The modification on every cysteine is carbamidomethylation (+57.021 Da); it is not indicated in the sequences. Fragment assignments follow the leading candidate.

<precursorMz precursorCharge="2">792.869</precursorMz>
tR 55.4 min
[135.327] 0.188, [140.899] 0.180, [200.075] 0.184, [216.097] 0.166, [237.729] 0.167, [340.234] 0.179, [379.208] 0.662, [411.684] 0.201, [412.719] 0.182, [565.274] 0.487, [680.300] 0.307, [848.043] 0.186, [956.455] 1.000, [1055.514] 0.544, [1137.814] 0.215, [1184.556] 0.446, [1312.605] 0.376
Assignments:
379.208 y3
565.274 y5
680.300 y6
956.455 y8
1055.514 y9
1184.556 y10
1312.605 y12
216.097 internal-SGA
Call: AGGSGAEVYIDADGFR 90%
Formula: C68H101N19O25
Calculated mass: 1583.7216 Da
Bond coverage: 7 of 15
Precursor neutral mass: 1583.723 Da
Stretches of unproven order: A1-S4, G5-A6, Y9-I10, A12-D13, G14-R16

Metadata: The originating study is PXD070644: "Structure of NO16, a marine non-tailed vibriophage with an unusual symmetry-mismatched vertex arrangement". Species in the dataset: Vibrio anguillarum and Elsinorevirus NO16. Conditions of this sample: strain: NO16; material: purified virions; extract: S-Trap trypsin digestion; genome: MH730557. Protease for the digest: trypsin. Tandem mass spectra were obtained on Orbitrap Exploris 240 by means of HCD fragmentation.